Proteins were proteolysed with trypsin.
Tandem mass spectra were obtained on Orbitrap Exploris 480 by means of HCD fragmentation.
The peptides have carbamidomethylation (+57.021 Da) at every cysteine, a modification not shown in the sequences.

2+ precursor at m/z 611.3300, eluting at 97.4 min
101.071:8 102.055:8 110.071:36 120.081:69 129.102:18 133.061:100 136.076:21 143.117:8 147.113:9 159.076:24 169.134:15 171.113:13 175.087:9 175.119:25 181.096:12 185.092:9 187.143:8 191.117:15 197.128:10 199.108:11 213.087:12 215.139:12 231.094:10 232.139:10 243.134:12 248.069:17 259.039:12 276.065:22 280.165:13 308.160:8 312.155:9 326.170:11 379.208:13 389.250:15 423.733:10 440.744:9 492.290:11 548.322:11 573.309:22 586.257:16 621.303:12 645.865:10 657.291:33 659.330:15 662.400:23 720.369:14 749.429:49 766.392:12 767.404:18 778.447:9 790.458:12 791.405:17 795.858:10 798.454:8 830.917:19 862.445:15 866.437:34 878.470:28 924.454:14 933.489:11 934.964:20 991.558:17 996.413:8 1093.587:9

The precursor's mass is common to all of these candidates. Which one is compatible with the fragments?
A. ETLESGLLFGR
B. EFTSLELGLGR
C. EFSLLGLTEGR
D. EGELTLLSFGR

ETLESGLLFGR, candidate A. Matched b and y ions by option: 9 for A, 2 for B, 2 for C and 3 for D.

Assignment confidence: very strong
Peak identities: a1 at 102.055, F immonium at 120.081, y1 at 175.119, b2-H2O at 213.087, b2 at 231.094, y2 at 232.139, b3-H2O at 326.170, y3 at 379.208, y4 at 492.290, y6 at 662.400, y7 at 749.429, y8 at 878.470, y9 at 991.558
Likely interfering peptide: QVSLAQASLAAAVQQM[+15.9949]AK, 3+, precursor 611.00. Ions: y1 at 147.113, y5 at 621.303, y6 at 720.369, y7 at 791.405, y8 at 862.445